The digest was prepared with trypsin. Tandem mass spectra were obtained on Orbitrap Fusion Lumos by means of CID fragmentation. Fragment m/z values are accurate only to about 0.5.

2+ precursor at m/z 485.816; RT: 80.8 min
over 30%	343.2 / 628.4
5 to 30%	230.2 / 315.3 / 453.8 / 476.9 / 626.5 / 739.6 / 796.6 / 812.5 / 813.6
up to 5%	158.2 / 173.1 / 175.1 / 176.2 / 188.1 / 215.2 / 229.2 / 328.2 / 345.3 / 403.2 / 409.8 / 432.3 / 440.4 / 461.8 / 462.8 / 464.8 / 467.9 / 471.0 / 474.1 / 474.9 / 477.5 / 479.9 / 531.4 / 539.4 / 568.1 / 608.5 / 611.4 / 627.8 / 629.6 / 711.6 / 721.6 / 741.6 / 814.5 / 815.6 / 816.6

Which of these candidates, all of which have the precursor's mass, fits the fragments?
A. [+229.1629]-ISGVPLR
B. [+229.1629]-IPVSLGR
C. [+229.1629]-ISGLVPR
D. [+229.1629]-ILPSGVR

B, namely [+229.1629]-IPVSLGR. Matched b and y ions per candidate: 4 for A, 11 for B, 4 for C and 4 for D.

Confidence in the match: 0.99
Annotation: y1-NH3 158.2, y1 175.1, y2-NH3 215.2, a1 315.3, b1 343.2, prec-H2O^2 476.9, b3 539.4, b4 626.5, y6 628.4, y6 isotope 629.6, b5 739.6, b6 796.6